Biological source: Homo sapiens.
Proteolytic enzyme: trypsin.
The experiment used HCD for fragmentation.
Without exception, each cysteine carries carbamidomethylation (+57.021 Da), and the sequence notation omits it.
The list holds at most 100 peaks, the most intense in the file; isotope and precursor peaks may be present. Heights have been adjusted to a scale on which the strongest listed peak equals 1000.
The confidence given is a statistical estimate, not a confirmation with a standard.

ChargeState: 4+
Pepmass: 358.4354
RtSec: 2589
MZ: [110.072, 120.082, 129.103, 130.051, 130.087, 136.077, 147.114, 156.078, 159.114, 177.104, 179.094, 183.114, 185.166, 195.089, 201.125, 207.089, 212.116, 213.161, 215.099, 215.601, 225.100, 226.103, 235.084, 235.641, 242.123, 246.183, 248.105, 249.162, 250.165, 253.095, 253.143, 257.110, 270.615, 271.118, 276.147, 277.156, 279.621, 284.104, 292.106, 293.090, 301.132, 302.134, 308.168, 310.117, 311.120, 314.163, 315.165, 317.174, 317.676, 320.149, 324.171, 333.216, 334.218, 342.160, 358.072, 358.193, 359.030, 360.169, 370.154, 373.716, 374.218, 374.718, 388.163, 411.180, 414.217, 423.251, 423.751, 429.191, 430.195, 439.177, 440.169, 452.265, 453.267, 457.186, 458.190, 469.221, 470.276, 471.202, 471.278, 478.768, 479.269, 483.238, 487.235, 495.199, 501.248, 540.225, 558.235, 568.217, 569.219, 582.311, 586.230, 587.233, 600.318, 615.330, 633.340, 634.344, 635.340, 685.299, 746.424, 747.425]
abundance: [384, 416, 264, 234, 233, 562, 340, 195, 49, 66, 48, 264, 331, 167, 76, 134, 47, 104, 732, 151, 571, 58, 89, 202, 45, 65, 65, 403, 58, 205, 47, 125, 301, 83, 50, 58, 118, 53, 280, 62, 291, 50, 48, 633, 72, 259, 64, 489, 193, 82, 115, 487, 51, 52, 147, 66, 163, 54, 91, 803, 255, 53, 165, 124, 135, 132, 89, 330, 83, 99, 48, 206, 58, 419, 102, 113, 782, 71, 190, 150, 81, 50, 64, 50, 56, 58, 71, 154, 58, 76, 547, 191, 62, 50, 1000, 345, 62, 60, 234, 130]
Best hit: N[Deamidated]HGFEVLYHSVK
Match confidence: secure, 99%
PTMs: deamidation on N1; Molecular formula: C66H95N17O19; Intensity explained: 77%; Protein match: F-BAR domain only protein 1 (FCHO1, O14526); Taxon: Homo sapiens; Measured neutral mass: 1429.712 Da
Annotated peaks: 633.340 y5, 373.716 y6++, 470.276 y4, 310.117 b3, 225.100 a2, 136.077 imm. Y, 586.230 b5, 317.174 y5++, 333.216 y3, 457.186 b4, 120.082 imm. F, 249.162 LY-CO internal, 110.072 imm. H, 634.344 y5 13C, 147.114 y1, 185.166 VL-CO internal, 429.191 a4, 301.132 YH internal, 292.106 b3-H2O, 129.103 y1-H2O, 374.218 y6++ 13C, 746.424 y6, 130.087 y1-NH3, 452.265 y4-H2O, 253.095 b2, 235.641 y4++, 317.676 y5++ 13C, 587.233 b5 13C, 471.278 y4 13C, 195.089 HG internal, 388.163 YHS internal, 568.217 b5-H2O, 478.768 y8-H2O++, 414.217 LYH internal, 423.251 y7++, 747.425 y6 13C, 324.171 HSV internal, 213.161 VL internal, 458.190 b4 13C, 439.177 b4-H2O, 370.154 YHS-H2O internal, 423.751 y7++ 13C, 235.084 b2-H2O, 430.195 a4 13C, 479.269 y8-H2O++ 13C, 311.120 b3 13C, 558.235 a5, 471.202 HGFE internal, 246.183 y2, 487.235 YHSV internal, 293.090 b3-NH3, 685.299 b6, 277.156 LY internal, 569.219 b5-H2O 13C, 250.165 LY-CO internal 13C, 226.103 a2 13C, 453.267 y4-H2O 13C, 501.248 LYHS internal, 374.718 y6++ 13C2, 342.160 HGF internal, 334.218 y3 13C, 302.134 YH internal 13C, 615.330 y5-H2O, 308.168 y5-H2O++